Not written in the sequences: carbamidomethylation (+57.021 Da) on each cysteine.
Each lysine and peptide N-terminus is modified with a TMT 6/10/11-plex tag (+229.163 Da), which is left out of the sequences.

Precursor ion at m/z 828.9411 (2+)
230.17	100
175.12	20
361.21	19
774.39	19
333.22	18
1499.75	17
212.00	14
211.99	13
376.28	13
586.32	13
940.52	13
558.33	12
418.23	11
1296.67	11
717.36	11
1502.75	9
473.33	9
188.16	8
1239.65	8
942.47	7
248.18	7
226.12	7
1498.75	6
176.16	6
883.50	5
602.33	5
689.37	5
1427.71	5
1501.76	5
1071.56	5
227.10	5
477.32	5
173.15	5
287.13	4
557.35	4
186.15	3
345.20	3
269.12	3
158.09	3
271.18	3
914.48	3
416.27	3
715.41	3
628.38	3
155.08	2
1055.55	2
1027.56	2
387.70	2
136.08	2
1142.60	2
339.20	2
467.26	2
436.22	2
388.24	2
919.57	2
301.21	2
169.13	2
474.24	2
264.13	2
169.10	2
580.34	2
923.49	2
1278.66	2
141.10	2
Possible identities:
1. MGPAMGPALGAGIER, probability 0.99
Mass error: -0.8 ppm
Explained intensity: 65%
From protein: Heterogeneous nuclear ribonucleoprotein M (Hnrnpm, Q9D0E1)
Fragment ions: cleaved tag at 230.17; y1 at 175.12; b1 at 361.21; b6 at 774.39; a1 at 333.22; b4 at 586.32; y10 at 940.52; a4 at 558.33; b2 at 418.23; y14 at 1296.67; b5 at 717.36; y13 at 1239.65; b8 at 942.47; GPA internal at 226.12; y9 at 883.50; y6 at 602.33; a5 at 689.37; y11 at 1071.56; y2-NH3 at 287.13; y1-NH3 at 158.09; a8 at 914.48; y7 at 715.41; b9 at 1055.55; a9 at 1027.56; y12 at 1142.60; GPAL internal at 339.20; PALGAG internal at 467.26; y10-NH3 at 923.49; y14-H2O at 1278.66

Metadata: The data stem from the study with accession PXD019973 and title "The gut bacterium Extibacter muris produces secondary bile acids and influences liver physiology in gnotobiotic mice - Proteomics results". Sample from Mus musculus. Sample conditions: material: liver. Protease used: trypsin. Spectra were acquired on Q Exactive HF.